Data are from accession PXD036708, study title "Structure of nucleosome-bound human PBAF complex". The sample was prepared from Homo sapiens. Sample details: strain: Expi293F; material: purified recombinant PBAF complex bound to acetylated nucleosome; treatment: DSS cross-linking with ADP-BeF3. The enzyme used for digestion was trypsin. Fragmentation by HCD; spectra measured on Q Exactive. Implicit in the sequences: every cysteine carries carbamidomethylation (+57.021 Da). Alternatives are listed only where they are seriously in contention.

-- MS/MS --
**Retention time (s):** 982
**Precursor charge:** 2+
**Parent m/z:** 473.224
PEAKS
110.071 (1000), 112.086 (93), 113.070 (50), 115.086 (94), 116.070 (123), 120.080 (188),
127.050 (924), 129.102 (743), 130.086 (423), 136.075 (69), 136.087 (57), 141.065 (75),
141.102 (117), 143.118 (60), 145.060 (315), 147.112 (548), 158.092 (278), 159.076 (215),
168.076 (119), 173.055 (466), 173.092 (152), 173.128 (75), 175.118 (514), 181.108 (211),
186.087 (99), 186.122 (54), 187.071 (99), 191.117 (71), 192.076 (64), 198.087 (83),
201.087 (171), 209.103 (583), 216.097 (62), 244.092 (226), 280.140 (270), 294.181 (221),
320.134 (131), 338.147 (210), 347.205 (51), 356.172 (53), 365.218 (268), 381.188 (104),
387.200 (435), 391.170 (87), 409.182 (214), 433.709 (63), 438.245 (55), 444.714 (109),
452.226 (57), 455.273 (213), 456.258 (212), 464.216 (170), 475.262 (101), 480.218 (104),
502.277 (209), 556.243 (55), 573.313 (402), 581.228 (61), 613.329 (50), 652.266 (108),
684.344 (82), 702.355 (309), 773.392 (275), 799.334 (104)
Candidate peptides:
- GDAEAHAFK, probability 99%
Chemical formula: C41H60N12O14
Calculated mass: 944.4352 Da
Share of listed intensity explained: 69%
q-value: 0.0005
Source protein: Bromodomain-containing protein 7 (BRD7, Q9NPI1)
Location: 280-288
Organism: Homo sapiens
Neutral mass: 944.433 Da
Peptide ends: one end was not made by the enzyme
Residues the ladder does not order: none
Ion assignments:
110.071	imm. H
120.080	imm. F
129.102	y1-H2O
130.086	y1-NH3
145.060	a2
147.112	y1
159.076	internal-DA-CO
173.055	b2
173.092	internal-AE-CO
181.108	internal-AH-CO
187.071	internal-DA
201.087	internal-AE
209.103	internal-AH
216.097	a3
244.092	b3
280.140	internal-AHA
294.181	y2
320.134	internal-EAH-H2O
338.147	internal-EAH
347.205	y3-H2O
356.172	internal-HAF
365.218	y3
387.200	y7 2+
391.170	b8-H2O 2+
409.182	internal-AEAH
444.714	y8 2+
464.216	prec-H2O 2+
502.277	y4
573.313	y5
581.228	b6
652.266	b7
684.344	y6-H2O
702.355	y6
773.392	y7
799.334	b8